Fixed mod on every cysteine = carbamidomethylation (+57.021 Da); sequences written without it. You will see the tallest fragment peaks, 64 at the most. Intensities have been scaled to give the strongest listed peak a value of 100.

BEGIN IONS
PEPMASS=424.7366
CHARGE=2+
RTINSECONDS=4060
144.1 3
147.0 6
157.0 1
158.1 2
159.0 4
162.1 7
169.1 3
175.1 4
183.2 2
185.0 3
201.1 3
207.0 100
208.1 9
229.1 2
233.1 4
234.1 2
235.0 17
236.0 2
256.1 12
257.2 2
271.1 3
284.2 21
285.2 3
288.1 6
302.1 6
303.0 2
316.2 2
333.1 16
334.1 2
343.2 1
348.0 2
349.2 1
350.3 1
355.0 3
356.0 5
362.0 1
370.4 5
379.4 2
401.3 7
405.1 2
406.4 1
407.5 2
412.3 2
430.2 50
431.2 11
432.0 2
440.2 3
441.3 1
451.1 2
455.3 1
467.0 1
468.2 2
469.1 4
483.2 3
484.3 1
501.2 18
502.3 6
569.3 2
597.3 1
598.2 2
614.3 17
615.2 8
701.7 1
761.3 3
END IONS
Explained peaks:
* 147.0 = y1 +K
* 333.1 = y2 +W
* 430.2 = y3 +P
* 501.2 = y4 +A
* 614.3 = y5 +L
* 761.3 = y6 +F
* 235.0 = b2 +SF
* 348.0 = b3 +L
* 483.2 = y4-H2O
* 207.0 = a2
* 159.0 = imm W
* 431.2 = y3 M+1
* 502.3 = y4 M+1
* 615.2 = y5 M+1
Candidate: SFLAPWK
Certainty: almost certain, 99%
Modified residues: none
Formula: C43H61N9O9
Mass error: -0.7 ppm
Intensity explained: 62%
Backbone bonds with an ion: 6 of 6
Source protein: Anaerobic ribonucleoside-triphosphate reductase (nrdD, D6GQE0)
Organism: Filifactor alocis
Precursor neutral mass: 847.459 Da
Stretches of unproven order: none

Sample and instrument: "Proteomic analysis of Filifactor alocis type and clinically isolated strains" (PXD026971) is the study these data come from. Sample species: Filifactor alocis. Sample details: material: cells; medium: fastidious anaerobe agar; time: 3 days; extract: tryptic digest (PreOmics iST). Proteins were subjected to digestion with trypsin. Tandem mass spectra were obtained on Orbitrap Fusion by means of HCD fragmentation. Fragment m/z values are accurate only to about 0.5.